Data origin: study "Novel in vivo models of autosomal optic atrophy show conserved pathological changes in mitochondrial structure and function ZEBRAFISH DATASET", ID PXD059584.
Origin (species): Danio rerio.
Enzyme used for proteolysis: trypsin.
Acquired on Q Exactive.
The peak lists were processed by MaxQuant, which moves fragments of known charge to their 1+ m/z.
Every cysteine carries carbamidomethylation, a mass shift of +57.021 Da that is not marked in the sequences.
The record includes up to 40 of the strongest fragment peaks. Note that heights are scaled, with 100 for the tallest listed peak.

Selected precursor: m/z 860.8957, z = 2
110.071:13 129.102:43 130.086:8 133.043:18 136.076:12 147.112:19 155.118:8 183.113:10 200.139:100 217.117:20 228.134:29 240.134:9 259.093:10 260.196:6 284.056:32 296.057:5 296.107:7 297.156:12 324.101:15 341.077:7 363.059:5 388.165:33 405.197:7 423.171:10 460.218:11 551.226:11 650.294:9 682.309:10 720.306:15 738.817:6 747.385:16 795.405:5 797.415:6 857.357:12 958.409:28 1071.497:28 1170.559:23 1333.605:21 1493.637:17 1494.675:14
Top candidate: NICYVITHGEEKEE
Probability correct: 99%
Could also be: -
Modifications: only the fixed ones | Chemical formula: C73H113N19O27S | Calculated mass: 1719.7774 Da | Mass error: -0.3 ppm | Share of listed intensity explained: 63% | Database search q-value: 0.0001 | Precursor neutral mass: 1719.777 Da | Residues the ladder does not order: N1-I2, G9-E11, K12-E14
Explained peaks: 110.071 immonium H, 133.043 immonium C(cam), 136.076 immonium Y, 200.139 a2, 228.134 b2, 259.093 y2-H2O, 296.107 CY-CO internal, 324.101 CY internal, 388.165 b3, 405.197 y3, 423.171 CYV internal, 551.226 b4, 650.294 b5, 720.306 y6, 738.817 y12-NH3²⁺, 857.357 y7, 958.409 y8, 1071.497 y9, 1170.559 y10, 1333.605 y11, 1493.637 y12